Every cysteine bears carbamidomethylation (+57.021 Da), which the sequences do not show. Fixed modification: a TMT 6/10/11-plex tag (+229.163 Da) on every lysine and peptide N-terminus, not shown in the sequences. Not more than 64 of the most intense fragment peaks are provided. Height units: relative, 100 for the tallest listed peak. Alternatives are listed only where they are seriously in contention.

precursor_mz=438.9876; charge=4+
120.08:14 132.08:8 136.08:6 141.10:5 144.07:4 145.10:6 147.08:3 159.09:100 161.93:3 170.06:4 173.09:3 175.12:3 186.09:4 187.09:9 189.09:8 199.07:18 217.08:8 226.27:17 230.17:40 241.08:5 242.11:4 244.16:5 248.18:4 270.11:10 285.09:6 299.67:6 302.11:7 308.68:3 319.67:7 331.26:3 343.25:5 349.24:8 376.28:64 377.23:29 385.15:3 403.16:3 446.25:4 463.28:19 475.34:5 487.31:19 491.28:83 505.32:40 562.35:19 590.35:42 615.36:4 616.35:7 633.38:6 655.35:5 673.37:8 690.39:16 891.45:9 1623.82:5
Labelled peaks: 376.28 y1; 505.32 y2; 633.38 y3; 690.39 y4; 491.28 b2; 590.35 b3; 891.45 b5; 487.31 y2-H2O; 244.16 y2-H2O++; 615.36 y3-H2O; 616.35 y3-NH3; 308.68 y3-NH3++; 673.37 y4-NH3; 349.24 a1; 463.28 a2; 562.35 a3; 145.10 internal TA-CO; 173.09 internal TA; 186.09 internal GQ; 189.09 internal DT-CO; 199.07 internal DT-H2O; 217.08 internal DT; 302.11 internal WD; 385.15 internal WDT-H2O; 403.16 internal WDT; 120.08 imm F; 159.09 imm W; 230.17 intact tag
Putative peptide: FNVWDTAGQEK
Chance of being right: 0.99
Alternatives: n/a
Mods: only the fixed ones
Bond coverage: 7 of 10
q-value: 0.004
From protein: GTP-binding nuclear protein Ran (RAN, P62826)
Protein's organism: Homo sapiens
Measured neutral mass: 1751.921 Da
Order not shown by the fragments: F1-N2, W4-D5, T6-A7

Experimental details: Sample from Homo sapiens. Recorded for this sample: strain: SaOS-2; material: osteosarcoma cells; tmt mix: MST4 overexpression and empty vector control, three replicates each. Protein cleavage by trypsin. Acquisition details: instrument Orbitrap Fusion, fragmentation HCD.